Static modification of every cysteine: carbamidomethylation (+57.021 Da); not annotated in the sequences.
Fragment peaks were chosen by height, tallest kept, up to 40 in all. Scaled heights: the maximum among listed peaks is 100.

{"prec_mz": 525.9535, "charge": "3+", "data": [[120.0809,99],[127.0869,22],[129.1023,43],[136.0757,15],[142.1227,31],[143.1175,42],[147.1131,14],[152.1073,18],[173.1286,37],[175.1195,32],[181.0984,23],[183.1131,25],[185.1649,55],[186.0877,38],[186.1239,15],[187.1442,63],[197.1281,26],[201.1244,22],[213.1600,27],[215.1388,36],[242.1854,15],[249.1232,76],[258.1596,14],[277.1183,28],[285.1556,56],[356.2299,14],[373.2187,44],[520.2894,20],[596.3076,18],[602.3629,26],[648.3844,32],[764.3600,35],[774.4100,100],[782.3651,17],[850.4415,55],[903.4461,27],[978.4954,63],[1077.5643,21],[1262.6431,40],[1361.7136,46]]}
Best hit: LTVANVQSDKFPTR
Estimated confidence: 0.99
Not ruled out: none close
PTMs: none; Molecular formula: C69H114N20O22; Calculated monoisotopic mass: 1574.8417 Da; Neutral mass: 1574.839 Da; Order not shown by the fragments: L1-T2, S8-D9, P12-T13
Peaks accounted for: y1 175.1195, y3 373.2187, y4 520.2894, y5 648.3844, y7 850.4415, y8 978.4954, y9 1077.5643, y10++ 596.3076, y11 1262.6431, y12 1361.7136, b2 215.1388, y2-H2O 258.1596, b2-H2O 197.1281, a2 187.1442, TV-CO internal 173.1286, TV-H2O internal 183.1131, AN internal 186.0877, TV internal 201.1244, VAN internal 285.1556, immonium F 120.0809

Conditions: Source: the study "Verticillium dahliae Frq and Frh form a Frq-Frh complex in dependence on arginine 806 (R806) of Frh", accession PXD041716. The sample was sourced from Verticillium dahliae JR2. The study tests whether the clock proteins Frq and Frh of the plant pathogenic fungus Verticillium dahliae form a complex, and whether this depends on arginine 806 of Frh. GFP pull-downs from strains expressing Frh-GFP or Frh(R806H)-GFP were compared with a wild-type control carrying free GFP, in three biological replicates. Mycelia grown 2 days in simulated xylem medium in light; GFP-trap pull-down; chloroform-methanol extraction; trypsin digestion with RapiGest; StageTip cleanup; LC-MS/MS on Q Exactive HF (HCD); MaxQuant/Perseus label-free analysis. Recorded for this sample: strain: JR2; material: mycelium; medium: simulated xylem medium; time: 2 days; extract: GFP pull-down eluate. Cleaved with trypsin. Run on Q Exactive HF. The peak lists were processed by MaxQuant, which moves fragments of known charge to their 1+ m/z.